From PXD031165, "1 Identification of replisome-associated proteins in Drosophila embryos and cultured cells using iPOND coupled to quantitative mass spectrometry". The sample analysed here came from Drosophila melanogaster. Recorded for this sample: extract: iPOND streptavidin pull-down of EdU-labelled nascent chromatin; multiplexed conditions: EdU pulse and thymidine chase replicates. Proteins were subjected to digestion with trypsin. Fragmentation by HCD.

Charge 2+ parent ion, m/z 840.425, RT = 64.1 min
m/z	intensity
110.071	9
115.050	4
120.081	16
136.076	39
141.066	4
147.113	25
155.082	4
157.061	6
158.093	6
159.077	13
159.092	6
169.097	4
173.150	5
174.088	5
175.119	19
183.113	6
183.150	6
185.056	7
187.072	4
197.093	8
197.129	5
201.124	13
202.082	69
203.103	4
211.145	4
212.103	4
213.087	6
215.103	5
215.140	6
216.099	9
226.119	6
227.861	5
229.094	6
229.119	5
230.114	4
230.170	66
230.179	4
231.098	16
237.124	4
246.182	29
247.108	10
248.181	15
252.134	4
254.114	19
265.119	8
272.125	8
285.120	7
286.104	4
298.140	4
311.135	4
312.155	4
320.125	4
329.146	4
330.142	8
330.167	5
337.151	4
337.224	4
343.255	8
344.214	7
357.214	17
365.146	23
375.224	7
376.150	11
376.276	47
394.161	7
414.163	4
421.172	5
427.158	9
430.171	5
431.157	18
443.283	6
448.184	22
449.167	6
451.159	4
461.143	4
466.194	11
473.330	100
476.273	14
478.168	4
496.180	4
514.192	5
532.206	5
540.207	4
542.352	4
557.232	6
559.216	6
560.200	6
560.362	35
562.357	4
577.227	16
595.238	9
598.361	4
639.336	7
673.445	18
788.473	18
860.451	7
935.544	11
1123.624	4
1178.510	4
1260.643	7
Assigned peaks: 376.276 is y1 +K[+229.1629], 473.330 is y2 +P, 560.362 is y3 +S, 673.445 is y4 +L, 788.473 is y5 +D, 935.544 is y6 +F, 1123.624 is y8 +ST, 215.103 is b2 +[+42.0106]-AT, 272.125 is b3 +G, 329.146 is b4 +G, 557.232 is b6 +NN, 542.352 is y3-H2O, 197.093 is b2-H2O, 254.114 is b3-H2O, 311.135 is b4-H2O, 540.207 is b6-NH3, 216.099 is internal TGG, 229.094 is internal GGN, 330.142 is internal TGGN, 120.081 is F immonium, 230.170 is intact tag
Assignment: [+42.0106]-ATGGNNSTFDLSPK[+229.1629] (prob. 0.99)
PTMs: acetylation on the N-terminus and a TMT 6/10/11-plex tag on K14
Formula: C69[13C]4H115N18[15N]O26
Explained intensity: 36%
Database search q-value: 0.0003
Source protein: RH59033p (Marc, Q8SXE5)
Position in protein: 2-15
Protein's organism: Drosophila melanogaster
Precursor neutral mass: 1678.835 Da
Residues whose order the peaks leave open: A1-T2, S7-T8